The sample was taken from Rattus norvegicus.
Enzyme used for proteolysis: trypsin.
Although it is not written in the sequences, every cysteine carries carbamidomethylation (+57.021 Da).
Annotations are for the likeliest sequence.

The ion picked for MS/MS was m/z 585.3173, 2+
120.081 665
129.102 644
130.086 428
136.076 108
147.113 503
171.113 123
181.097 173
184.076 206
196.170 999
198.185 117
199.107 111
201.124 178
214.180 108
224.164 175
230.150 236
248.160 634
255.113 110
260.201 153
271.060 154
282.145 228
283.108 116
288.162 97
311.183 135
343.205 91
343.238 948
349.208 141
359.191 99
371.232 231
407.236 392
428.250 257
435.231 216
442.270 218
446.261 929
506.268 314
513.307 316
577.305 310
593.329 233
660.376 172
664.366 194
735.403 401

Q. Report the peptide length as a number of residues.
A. A total of 10 residues.

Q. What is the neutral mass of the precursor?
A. With 1.00728 as the proton mass, (m/z − 1.00728) × 2 = 1168.620 Da.

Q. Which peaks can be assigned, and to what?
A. {"446.261": "y4", "120.081": "F immonium", "129.102": "y1-H2O", "248.160": "y2", "147.113": "y1", "130.086": "y1-NH3", "735.403": "y7", "428.250": "y4-H2O", "230.150": "y2-H2O", "593.329": "y5", "664.366": "y6", "349.208": "y3", "288.162": "y5-H2O^2+"}

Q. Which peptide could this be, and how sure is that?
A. RMFAAFPTTK
Chance of being right: 90%